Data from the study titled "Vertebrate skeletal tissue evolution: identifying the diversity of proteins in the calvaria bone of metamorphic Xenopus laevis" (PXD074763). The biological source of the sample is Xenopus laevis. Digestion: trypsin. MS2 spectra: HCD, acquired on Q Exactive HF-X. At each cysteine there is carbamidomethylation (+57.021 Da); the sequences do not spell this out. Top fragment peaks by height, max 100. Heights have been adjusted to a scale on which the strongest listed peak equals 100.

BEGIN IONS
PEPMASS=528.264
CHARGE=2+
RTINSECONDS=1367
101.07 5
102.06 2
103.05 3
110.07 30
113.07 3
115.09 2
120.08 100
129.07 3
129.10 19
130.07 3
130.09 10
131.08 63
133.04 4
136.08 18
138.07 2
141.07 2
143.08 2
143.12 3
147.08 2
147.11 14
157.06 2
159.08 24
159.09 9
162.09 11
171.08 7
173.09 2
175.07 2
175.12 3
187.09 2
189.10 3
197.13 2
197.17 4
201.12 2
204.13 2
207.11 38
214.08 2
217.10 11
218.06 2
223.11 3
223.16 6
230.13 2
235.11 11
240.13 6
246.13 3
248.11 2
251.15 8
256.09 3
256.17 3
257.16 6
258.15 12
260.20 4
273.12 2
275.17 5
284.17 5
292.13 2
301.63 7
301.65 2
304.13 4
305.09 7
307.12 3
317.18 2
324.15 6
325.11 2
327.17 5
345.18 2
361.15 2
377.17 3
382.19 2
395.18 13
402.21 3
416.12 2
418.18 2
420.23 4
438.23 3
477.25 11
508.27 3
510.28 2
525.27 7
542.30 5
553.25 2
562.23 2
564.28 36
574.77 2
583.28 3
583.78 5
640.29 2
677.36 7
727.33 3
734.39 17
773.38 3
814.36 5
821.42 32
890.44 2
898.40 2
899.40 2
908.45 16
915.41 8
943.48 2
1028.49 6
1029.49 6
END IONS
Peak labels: 147.11 = y1 +K | 260.20 = y2 +I | 420.23 = y3 +C | 477.25 = y4 +G | 564.28 = y5 +S | 677.36 = y6 +I | 734.39 = y7 +G | 821.42 = y8 +S | 908.45 = y9 +S | 235.11 = b2 +FS | 129.10 = y1-H2O | 130.09 = y1-NH3 | 402.21 = y8-H2O++ | 890.44 = y9-H2O | 217.10 = b2-H2O | 304.13 = b3-H2O | 361.15 = b4-H2O | 207.11 = a2 | 147.08 = int SS-CO | 157.06 = int SS-H2O | 175.07 = int SS | 201.12 = int IS | 218.06 = int GC | 240.13 = int SGI-H2O | 258.15 = int SGI | 305.09 = int SGC | 345.18 = int SSGI | 418.18 = int ISGC | 120.08 = imm(F) | 133.04 = imm(C(cam))
Candidate: FSSGISGCIK
Match confidence: secure
PTMs: only the fixed ones
Formula: C45H74N12O15S
Calculated monoisotopic mass: 1054.5117 Da
Matched intensity: 50%
Precursor neutral mass: 1054.513 Da
Residues whose order the peaks leave open: none
Another precursor seems to contribute: SAAWHLTSSDSYQK, charge 3, m/z 527.58; its peaks: 159.08 = b2 | 275.17 = y2 | 438.23 = y3 | 525.27 = y4 | 553.25 = b5 | 640.29 = y5 | 727.33 = y6 | 814.36 = y7 | 915.41 = y8 | 1028.49 = y9